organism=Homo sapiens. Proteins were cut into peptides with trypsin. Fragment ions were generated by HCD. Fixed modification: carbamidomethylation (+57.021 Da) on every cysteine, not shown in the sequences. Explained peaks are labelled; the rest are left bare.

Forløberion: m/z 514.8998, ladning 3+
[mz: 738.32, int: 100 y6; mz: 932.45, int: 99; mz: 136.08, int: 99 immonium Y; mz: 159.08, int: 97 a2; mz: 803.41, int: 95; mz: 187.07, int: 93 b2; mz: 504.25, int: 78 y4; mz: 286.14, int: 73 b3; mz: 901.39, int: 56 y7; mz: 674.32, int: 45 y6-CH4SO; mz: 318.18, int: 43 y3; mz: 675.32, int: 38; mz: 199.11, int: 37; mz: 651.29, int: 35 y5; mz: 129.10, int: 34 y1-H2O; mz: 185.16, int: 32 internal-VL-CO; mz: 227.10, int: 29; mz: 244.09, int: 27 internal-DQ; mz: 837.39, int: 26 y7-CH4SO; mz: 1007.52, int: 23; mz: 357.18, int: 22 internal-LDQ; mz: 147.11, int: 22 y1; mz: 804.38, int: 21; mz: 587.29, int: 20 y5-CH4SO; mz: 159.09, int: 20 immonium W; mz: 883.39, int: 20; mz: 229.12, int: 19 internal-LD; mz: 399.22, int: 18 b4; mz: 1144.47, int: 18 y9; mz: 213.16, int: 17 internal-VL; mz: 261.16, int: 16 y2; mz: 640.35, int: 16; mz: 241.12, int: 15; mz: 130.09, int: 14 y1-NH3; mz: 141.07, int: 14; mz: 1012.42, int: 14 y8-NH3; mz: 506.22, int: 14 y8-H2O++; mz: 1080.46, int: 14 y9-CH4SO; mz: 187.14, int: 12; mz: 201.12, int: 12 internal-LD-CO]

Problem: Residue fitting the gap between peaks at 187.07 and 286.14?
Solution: A gap of 99.07 fits valine (V), residue mass 99.07.

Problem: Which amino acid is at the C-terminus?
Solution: K = lysine.

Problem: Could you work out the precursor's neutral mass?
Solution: 1541.678 Da, where the mass equals 3 times (m/z − 1.00728).

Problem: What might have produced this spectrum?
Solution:
#1 DAVLDQYSM(+15.99)WGNK (confidence 0.99)

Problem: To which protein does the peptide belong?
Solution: Ubiquitin carboxyl-terminal hydrolase MINDY-3 (MINDY3, Q9H8M7), residues 166 to 178.

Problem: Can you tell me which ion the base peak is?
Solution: m/z 738.32 is identified as y6, representing the last 6 residues (SMWGNK), charge 1+.

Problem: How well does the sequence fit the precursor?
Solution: Theoretical m/z 514.9013; mass error -2.9 ppm.